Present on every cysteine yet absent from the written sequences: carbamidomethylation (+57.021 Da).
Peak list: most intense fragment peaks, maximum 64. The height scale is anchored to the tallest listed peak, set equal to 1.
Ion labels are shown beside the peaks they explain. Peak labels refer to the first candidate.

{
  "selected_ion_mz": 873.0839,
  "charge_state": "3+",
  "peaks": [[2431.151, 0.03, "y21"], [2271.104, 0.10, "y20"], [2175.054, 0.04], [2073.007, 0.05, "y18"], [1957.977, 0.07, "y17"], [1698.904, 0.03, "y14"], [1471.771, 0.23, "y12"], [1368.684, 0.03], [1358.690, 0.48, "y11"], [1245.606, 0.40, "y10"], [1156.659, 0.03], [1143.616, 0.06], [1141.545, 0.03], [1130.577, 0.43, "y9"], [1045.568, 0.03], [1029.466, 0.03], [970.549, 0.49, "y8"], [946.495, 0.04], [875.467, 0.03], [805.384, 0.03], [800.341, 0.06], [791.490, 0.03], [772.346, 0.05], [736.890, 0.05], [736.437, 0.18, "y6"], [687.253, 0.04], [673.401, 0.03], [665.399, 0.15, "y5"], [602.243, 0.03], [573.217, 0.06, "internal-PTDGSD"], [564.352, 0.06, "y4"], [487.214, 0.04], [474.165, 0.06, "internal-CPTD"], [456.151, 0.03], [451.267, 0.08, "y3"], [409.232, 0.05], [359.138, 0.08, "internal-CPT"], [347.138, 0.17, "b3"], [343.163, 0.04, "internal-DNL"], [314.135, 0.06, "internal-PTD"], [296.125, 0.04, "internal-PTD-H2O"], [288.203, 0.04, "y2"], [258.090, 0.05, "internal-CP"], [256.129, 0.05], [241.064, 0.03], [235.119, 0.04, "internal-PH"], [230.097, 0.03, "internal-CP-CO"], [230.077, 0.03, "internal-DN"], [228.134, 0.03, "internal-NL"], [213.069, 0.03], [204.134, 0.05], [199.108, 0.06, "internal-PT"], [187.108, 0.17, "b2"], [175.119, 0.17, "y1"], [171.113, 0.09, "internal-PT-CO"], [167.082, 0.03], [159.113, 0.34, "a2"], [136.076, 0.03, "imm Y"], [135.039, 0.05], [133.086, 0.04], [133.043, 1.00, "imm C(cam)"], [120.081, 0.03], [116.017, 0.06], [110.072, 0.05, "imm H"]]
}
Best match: SVCPTDGSDNLLLDCPHATLYLR (prob. 99%)
Modifications: only the fixed ones; Monoisotopic mass: 2616.2312 Da; Error: -0.5 ppm; Matched intensity: 83%; Backbone bonds with an ion: 16 of 22; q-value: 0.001; Taxon: Spodoptera frugiperda; Neutral mass: 2616.230 Da; Residues the ladder does not order: S1-V2, P4-T5, G7-D9, N10-L11, P16-H17

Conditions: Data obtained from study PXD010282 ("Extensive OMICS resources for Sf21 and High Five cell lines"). Organisms in this study: Spodoptera frugiperda and Trichoplusia ni. Conditions of this sample: strain: Sf21; material: cells; extract: tryptic peptides, high pH reversed-phase prefractionated; method: MaxQuant Andromeda peak list, HCD FTMS. The proteins were cleaved with trypsin. Fragments with a clear isotope pattern were recalculated as singly charged ions.